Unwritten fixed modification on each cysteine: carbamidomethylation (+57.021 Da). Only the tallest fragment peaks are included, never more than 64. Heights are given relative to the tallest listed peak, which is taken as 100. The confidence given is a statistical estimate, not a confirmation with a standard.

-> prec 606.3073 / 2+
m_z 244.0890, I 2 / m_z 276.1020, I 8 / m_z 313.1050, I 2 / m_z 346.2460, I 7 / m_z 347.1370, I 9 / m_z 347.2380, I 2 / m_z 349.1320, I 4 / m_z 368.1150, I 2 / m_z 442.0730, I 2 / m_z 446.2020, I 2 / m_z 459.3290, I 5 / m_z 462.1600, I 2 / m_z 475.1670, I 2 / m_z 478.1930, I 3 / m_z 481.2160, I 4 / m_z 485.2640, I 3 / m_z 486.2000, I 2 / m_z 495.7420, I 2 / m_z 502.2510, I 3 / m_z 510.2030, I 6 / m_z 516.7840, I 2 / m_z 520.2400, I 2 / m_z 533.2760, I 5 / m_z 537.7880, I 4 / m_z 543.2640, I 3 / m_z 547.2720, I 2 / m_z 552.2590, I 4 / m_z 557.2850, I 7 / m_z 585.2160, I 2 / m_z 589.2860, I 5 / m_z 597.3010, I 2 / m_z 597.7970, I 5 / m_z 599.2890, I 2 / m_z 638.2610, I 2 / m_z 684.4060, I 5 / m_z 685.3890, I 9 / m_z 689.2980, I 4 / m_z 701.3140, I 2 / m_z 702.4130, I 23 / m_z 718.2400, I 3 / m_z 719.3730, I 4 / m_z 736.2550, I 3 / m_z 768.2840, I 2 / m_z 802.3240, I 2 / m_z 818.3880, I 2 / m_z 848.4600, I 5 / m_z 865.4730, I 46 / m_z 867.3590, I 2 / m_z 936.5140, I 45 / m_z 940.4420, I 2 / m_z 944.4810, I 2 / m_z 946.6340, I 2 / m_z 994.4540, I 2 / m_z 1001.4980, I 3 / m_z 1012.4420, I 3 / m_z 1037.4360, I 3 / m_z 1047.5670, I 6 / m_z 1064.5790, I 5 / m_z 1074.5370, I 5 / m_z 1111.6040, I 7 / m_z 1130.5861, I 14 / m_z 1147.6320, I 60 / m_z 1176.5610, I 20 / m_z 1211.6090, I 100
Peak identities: y3 +KAK at 346.2460; y4 +I at 459.3290; y6 +QD at 702.4130; y7 +Y at 865.4730; y8 +A at 936.5140; y9 +Q at 1064.5790; b2 +M[Oxidation]Q at 276.1020; b3 +A at 347.1370; b4 +Y at 510.2030; b5 +Q at 638.2610; b8 +DIK at 994.4540; y6-H2O at 684.4060; y6-NH3 at 685.3890; y7-NH3 at 848.4600; b4-CH4SO at 446.2020; b6-NH3 at 736.2550; precursor-H2O++ at 597.3010; precursor-NH3++ at 597.7970; precursor at 1211.6090; int(AYQD) at 478.1930; int(YQDI) at 520.2400
Suggested sequence: M[Oxidation]QAYQDIKAK
Confidence in the match: 0.99
Mods: oxidation on M1
Bonds covered: 8 of 9
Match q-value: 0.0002
From protein: Neuronal membrane glycoprotein M6-b (Gpm6b, P35803)
Protein positions: 299-308
Stretches of unproven order: A9-K10

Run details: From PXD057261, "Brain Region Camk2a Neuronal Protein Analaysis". The material is from Mus musculus. Recorded for this sample: extract: BONCAT-labelled protein enrichment (DBCO beads). Proteins were cut into peptides with trypsin. The measurements were made on timsTOF Pro.